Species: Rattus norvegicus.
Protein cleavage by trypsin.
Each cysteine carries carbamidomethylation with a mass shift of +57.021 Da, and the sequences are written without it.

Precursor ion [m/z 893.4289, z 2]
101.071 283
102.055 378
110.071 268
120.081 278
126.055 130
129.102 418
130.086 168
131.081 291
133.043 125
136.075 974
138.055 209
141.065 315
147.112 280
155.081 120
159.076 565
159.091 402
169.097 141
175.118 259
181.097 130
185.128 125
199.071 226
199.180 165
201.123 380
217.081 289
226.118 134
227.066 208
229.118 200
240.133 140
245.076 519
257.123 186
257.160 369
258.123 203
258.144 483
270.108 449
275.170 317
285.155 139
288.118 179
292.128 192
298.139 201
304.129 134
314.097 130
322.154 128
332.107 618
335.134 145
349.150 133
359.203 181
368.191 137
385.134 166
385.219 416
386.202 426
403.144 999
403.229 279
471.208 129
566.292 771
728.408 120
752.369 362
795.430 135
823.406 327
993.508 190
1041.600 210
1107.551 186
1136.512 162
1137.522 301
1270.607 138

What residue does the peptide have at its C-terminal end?
Lysine (K)

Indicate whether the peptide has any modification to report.
None.

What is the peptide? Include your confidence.
ASEDIYNGLAWYQQK - near certain

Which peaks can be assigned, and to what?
{"101.071": "immonium Q", "102.055": "immonium E", "129.102": "y1-H2O+", "130.086": "y1-NH3+", "131.081": "a2+", "136.075": "immonium Y", "141.065": "b2-H2O+", "147.112": "y1+", "159.076": "b2+", "159.091": "immonium W", "185.128": "int(LA)", "199.071": "int(SE-H2O)", "201.123": "int(DI-CO)", "217.081": "int(SE)", "227.066": "int(ED-H2O)", "229.118": "int(DI)", "245.076": "int(ED)", "257.123": "int(QQ)", "257.160": "y2-H2O+", "258.123": "int(AW)", "258.144": "y2-NH3+", "270.108": "b3-H2O+", "275.170": "y2+", "285.155": "int(NGL)", "288.118": "b3+", "292.128": "int(YQ)", "314.097": "int(SED-H2O)", "332.107": "int(SED)", "335.134": "int(YNG)", "385.134": "b4-H2O+", "385.219": "y3-H2O+", "386.202": "y3-NH3+", "403.144": "b4+", "403.229": "y3+", "566.292": "y4+", "752.369": "y5+", "823.406": "y6+", "993.508": "y8+", "1107.551": "y9+", "1270.607": "y10+"}

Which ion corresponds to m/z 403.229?
m/z 403.229 corresponds to y3+, i.e. the last 3 residues (QQK), charge 1+.

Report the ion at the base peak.
m/z 403.144 represents b4+, namely the first 4 residues (ASED), charge 1+.

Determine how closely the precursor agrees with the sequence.
The error is +3.5 ppm, given a calculated m/z of 893.4258.